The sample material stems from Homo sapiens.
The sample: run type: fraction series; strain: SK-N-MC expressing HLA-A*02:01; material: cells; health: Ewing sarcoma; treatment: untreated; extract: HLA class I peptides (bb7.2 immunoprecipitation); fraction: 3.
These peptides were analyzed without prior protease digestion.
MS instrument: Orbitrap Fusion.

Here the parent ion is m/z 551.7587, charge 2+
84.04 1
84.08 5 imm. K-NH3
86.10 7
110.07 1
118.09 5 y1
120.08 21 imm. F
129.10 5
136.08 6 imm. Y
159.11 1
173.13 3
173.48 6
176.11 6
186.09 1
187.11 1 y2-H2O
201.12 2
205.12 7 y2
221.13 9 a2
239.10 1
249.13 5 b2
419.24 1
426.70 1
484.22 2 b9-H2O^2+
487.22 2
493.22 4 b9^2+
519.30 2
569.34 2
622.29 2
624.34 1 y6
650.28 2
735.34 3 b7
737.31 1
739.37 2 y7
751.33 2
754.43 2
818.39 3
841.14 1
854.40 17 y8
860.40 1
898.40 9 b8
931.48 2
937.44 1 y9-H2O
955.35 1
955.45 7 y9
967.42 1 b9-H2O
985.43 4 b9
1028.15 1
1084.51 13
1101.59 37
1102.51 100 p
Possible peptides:
- FTDDKGAYSV (99%)
Modifications: none; Formula: C49H71N11O18; Theoretical neutral mass: 1101.4979 Da; Precursor mass error: +4.5 ppm; Explained intensity: 65%; Bonds covered: 7 of 9; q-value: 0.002